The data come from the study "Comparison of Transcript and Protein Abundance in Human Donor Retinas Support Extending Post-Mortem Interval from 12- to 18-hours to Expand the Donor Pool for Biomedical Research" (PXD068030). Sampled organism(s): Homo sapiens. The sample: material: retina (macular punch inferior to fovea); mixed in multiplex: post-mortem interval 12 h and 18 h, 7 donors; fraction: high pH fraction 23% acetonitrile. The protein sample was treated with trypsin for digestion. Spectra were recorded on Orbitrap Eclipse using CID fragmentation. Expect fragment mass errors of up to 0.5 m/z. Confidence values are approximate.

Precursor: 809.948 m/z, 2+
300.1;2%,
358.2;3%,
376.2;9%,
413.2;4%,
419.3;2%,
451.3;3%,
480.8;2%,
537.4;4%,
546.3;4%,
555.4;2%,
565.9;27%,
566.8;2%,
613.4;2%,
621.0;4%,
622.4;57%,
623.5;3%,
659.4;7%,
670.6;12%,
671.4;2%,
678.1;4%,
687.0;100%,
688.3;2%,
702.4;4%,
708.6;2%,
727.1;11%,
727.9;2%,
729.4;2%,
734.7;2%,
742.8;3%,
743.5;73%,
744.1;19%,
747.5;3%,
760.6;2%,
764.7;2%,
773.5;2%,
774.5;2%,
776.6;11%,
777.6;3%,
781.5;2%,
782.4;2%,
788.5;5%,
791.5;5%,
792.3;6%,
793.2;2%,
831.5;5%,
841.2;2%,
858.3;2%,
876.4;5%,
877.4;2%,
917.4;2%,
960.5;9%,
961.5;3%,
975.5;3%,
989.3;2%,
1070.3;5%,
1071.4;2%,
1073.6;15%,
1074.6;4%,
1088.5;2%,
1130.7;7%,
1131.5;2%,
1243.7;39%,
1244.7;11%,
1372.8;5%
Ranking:
1) (tmtpro)-NLGLEELGIELD, 99%
Formula: C65[13C]7H120N14[15N]2O25 | Theoretical neutral mass: 1617.8786 Da | Cleavages seen: 8 of 11 | Source protein: Dihydrolipoyl dehydrogenase, mitochondrial (DLD, P09622) | Termini: one end was not made by the enzyme
Ion assignments:
| m/z | ion |
|---|---|
| 376.2 | y3 |
| 546.3 | y5 |
| 659.4 | y6 |
| 788.5 | y7 |
| 419.3 | b1 |
| 702.4 | b4 |
| 831.5 | b5 |
| 960.5 | b6 |
| 1073.6 | b7 |
| 1130.7 | b8 |
| 1243.7 | b9 |
| 1372.8 | b10 |
| 358.2 | y3-H2O |
| 961.5 | b6 isotope |
| 1074.6 | b7 isotope |
| 1131.5 | b8 isotope |
| 1244.7 | b9 isotope |